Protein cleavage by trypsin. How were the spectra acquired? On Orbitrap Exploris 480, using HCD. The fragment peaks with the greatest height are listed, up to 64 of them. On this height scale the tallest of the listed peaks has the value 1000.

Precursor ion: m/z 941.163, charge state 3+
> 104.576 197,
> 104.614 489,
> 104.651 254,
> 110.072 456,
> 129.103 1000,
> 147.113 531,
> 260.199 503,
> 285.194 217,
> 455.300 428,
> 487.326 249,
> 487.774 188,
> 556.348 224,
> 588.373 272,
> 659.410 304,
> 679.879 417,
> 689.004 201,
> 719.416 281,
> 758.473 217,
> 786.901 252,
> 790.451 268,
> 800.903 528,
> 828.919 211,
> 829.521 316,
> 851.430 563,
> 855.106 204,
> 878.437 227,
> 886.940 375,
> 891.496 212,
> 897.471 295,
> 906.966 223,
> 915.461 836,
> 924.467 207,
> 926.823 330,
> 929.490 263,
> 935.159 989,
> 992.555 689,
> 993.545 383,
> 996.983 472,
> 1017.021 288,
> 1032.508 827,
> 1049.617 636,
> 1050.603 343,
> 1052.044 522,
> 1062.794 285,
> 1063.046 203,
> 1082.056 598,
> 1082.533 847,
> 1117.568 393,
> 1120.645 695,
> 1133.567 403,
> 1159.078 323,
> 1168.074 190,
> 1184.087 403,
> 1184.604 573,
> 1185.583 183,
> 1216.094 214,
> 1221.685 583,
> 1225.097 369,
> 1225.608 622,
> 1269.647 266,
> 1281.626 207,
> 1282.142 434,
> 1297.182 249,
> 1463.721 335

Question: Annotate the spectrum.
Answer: 147.11: y1; 260.20: y2; 487.33: y4; 588.37: y5; 659.41: y6; 758.47: y7; 829.52: y8; 1049.62: y10; 1120.65: y11; 1221.69: y12; 679.88: y13²⁺; 1052.04: y21²⁺; 1133.57: y22²⁺; 1184.09: y23²⁺; 285.19: b3; 455.30: b5; 556.35: b6; 719.42: b7; 790.45: b8; 891.50: b9; 992.56: b10; 1463.72: b15; 800.90: b16²⁺; 851.43: b17²⁺; 886.94: b18²⁺; 915.46: b19²⁺; 996.98: b20²⁺; 1032.51: b21²⁺; 1082.06: b22²⁺; 1117.57: b23²⁺; 1168.07: b24²⁺; 1225.10: b25²⁺; 1281.63: b26²⁺; 129.10: y1-H2O; 906.97: y18-NH3²⁺; 487.77: b10-H2O²⁺; 878.44: b18-NH3²⁺; 1159.08: b24-H2O²⁺; 1216.09: b25-H2O²⁺; 935.16: parent-H2O³⁺; 110.07: immonium H; 1225.61: b25²⁺ isotope

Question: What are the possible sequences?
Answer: KGVGLTYATTPMGADHTAGYAVATNILK - 99%

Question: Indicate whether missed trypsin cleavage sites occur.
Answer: Yes; the enzyme missed 1, after K1.